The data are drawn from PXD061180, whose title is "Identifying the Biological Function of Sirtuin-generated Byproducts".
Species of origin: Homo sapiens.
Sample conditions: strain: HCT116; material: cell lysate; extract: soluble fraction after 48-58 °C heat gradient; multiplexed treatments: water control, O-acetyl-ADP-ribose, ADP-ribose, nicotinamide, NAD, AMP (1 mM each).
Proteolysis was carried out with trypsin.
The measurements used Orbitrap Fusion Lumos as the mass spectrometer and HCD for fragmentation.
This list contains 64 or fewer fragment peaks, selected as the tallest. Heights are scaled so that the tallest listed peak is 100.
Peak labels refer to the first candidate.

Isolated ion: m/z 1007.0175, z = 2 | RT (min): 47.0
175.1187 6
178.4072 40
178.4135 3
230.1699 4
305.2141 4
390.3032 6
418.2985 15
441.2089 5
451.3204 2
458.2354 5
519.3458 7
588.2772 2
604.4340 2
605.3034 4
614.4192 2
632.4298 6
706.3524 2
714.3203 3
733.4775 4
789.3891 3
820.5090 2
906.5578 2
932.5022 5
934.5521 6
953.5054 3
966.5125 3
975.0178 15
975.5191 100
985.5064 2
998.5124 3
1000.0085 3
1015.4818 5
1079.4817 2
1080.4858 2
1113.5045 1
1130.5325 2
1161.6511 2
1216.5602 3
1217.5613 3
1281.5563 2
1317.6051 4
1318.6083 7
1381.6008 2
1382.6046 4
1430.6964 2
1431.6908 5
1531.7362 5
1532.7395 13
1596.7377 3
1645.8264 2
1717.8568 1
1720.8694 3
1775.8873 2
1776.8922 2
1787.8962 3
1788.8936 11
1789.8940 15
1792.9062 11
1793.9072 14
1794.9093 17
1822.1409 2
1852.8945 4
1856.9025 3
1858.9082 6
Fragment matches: y1 175.1187; y4 458.2354; y5 605.3034; y6 706.3524; y9 1079.4817; y12 1381.6008; b1 418.2985; b2 519.3458; b3 632.4298; b4 733.4775; b5 820.5090; b6 934.5521; y4-NH3 441.2089; y5-NH3 588.2772; y7-CH4SO 789.3891; y9-CH4SO 1015.4818; y11-CH4SO 1216.5602; y12-CH4SO 1317.6051; y13-CH4SO 1430.6964; y14-CH4SO 1531.7362; b3-H2O 614.4192; a1 390.3032; a3 604.4340; a6 906.5578; p-CH4SO 2+ 975.0178; p-NH3 2+ 998.5124; tag ion 305.2141; y9 M+1 1080.4858; y11-CH4SO M+1 1217.5613
Candidates, best first:
1. [TMTpro]-LTITSNPEM[Oxidation]TFPGER (prob. 0.99)
Mods: a TMTpro tag on the N-terminus and oxidation on M9; Molecular formula: C81[13C]7H142N20[15N]2O29S; Protein match: Protein unc-45 homolog A (UNC45A, Q9H3U1); Position in protein: 715-729; Organism: Homo sapiens; Neutral mass: 2012.020 Da